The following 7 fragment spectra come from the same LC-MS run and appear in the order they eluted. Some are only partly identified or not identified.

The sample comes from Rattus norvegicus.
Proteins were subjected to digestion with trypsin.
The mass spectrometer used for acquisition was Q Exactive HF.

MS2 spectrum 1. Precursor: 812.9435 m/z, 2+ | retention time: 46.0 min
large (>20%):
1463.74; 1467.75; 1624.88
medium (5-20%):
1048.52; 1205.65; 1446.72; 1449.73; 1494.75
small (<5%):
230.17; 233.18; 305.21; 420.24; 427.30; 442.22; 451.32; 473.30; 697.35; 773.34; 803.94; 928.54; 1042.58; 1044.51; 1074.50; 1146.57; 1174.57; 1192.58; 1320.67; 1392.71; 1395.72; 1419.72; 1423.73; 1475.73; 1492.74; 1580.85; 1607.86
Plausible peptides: none found
Neutral mass: 1623.872 Da

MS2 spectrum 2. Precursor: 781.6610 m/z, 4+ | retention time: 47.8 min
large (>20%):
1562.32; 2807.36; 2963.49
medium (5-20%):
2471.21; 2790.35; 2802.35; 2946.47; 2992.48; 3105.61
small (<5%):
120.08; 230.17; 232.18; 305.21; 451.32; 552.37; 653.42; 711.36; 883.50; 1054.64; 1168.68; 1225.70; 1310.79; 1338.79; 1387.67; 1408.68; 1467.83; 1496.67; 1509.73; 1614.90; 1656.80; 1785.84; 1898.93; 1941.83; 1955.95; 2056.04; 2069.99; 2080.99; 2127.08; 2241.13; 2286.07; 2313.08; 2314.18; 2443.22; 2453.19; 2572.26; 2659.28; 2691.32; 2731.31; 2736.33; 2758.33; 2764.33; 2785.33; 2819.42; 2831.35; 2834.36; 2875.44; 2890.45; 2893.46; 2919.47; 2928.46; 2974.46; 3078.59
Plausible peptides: unknown
Neutral mass: 3122.615 Da

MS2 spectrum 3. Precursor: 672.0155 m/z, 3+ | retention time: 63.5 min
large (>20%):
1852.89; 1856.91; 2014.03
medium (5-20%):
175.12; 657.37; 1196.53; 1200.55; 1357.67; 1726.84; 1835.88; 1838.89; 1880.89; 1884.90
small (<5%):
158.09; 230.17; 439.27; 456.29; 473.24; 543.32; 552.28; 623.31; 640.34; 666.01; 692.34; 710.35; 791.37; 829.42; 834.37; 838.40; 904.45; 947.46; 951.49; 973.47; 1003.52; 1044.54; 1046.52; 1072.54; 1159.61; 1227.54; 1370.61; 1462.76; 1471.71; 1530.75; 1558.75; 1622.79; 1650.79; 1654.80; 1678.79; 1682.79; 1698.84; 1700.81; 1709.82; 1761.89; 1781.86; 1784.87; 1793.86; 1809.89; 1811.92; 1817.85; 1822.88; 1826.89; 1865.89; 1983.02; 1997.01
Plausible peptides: none found
Neutral mass: 2013.025 Da

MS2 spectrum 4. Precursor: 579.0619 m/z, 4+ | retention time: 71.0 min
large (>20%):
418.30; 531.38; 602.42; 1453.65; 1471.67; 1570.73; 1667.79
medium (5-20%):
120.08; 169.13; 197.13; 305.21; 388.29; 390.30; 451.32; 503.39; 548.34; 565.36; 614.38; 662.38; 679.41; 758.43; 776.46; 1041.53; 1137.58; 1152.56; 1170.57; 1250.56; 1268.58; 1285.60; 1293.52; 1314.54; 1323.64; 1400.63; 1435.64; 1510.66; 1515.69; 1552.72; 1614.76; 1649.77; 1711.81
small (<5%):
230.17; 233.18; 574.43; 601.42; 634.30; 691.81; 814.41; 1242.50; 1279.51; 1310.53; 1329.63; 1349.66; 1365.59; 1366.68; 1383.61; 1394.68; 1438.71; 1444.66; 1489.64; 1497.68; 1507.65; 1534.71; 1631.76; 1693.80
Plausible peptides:
1. [TMTpro]-LIAPVADDETAVPNNK[TMTpro] and a calcium ion in place of two protons (+37.947 Da), position not fixed by the fragments 90%
Neutral mass: 2312.218 Da
Fragment assignments: internal PV-28 169.13, internal PV 197.13, cleaved tag 305.21, a1 390.30, b1 418.30, y1 451.32, a2 503.39, b2 531.38, y2-17 548.34, y2 565.36, a3 574.43, b3 602.42, y3-17 662.38, y3 679.41, y4 776.46, y9 1329.63, b10-18 1349.66, b11 1438.71, y10 1444.66, y11-18 1497.68, y11 1515.69, y12 1614.76, y13-18 1693.80, y13 1711.81

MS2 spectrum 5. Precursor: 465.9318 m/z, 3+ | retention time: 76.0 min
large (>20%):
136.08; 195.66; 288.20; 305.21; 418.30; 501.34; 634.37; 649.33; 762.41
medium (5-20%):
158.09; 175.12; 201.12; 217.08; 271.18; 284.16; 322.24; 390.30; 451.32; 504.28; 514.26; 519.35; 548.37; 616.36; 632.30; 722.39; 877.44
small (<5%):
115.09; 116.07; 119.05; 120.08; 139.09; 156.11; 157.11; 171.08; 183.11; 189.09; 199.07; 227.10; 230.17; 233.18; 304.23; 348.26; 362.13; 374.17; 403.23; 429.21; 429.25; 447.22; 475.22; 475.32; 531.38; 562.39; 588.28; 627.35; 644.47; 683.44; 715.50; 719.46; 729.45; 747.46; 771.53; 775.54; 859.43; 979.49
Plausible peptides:
1. [TMTpro]-ITDLYT[Dehydrated]DLR 40%
Neutral mass: 1394.774 Da
Fragment assignments: imm Y 136.08, y1-18 157.11, y1-17 158.09, internal T[Dehydrated]D-28 171.08, y1 175.12, internal TD-28 189.09, internal T[Dehydrated]D 199.07, internal TD 217.08, y2-17 271.18, y2 288.20, cleaved tag 305.21, internal YT[Dehydrated]D 362.13, a1 390.30, y3 403.23, b1 418.30, internal DLYT[Dehydrated] 475.22, b2-18 501.34, b2 519.35, b3-18 616.36, y5-17 632.30, b3 634.37, y5 649.33, a4 719.46, b4-18 729.45, b4 747.46, y6 762.41, y7-18 859.43, y7 877.44

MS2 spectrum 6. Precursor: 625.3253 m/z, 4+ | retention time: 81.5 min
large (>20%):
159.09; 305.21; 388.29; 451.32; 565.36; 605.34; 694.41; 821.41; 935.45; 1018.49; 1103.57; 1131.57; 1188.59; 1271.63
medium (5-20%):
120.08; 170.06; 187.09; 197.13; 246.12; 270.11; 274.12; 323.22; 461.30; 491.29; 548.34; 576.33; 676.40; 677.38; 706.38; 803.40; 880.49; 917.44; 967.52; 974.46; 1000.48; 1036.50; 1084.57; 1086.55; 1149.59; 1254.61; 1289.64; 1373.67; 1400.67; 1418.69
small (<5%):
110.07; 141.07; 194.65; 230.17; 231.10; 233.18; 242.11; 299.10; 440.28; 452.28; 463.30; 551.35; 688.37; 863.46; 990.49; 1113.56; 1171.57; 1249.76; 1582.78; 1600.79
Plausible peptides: no reliable match
Neutral mass: 2497.272 Da

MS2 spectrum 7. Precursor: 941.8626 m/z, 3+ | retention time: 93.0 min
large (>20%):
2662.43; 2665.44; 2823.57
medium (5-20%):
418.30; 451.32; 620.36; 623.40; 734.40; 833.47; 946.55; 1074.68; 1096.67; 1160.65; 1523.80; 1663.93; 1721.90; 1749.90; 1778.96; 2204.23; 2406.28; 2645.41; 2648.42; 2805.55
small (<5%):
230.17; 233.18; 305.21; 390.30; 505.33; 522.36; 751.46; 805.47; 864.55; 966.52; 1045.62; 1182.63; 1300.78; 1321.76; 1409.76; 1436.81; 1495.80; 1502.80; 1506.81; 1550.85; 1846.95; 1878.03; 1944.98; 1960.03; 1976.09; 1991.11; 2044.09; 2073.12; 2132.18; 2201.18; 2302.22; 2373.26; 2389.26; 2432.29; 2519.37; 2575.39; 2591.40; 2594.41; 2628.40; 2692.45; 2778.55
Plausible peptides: no confident match
Neutral mass: 2822.566 Da